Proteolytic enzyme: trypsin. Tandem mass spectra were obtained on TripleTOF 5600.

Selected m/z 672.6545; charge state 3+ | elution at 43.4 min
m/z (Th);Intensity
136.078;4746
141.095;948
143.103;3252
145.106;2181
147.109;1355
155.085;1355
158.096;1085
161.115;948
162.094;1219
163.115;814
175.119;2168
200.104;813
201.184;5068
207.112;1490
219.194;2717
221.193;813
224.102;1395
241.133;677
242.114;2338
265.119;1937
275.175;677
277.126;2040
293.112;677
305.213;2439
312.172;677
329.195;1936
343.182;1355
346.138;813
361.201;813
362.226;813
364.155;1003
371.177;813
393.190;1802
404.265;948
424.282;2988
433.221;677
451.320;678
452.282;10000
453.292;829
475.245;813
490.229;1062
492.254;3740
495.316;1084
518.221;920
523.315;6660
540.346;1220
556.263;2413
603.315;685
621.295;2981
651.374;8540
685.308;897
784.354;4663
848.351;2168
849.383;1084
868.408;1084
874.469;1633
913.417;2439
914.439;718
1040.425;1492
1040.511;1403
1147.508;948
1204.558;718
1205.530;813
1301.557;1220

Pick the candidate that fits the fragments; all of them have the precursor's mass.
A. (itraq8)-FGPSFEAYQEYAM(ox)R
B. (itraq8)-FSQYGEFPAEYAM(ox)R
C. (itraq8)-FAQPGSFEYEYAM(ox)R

Pick C, (itraq8)-FAQPGSFEYEYAM(ox)R. Matched ions (b and y): 5 for A, 5 for B and 8 for C.

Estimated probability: 0.99
What each peak is:
- imm(Y), 136.078
- y1, 175.119
- int. PGS-H2O, 224.102
- int. PGS, 242.114
- intact tag, 305.213
- y3-CH4SO, 329.195
- y3, 393.190
- a1, 424.282
- b1, 452.282
- y4-CH4SO, 492.254
- a2, 495.316
- int. PGSFE, 518.221
- b2, 523.315
- y4, 556.263
- y5-CH4SO, 621.295
- b3, 651.374
- y5, 685.308
- y6, 848.351
- b6-H2O, 874.469
- y9-CH4SO, 1147.508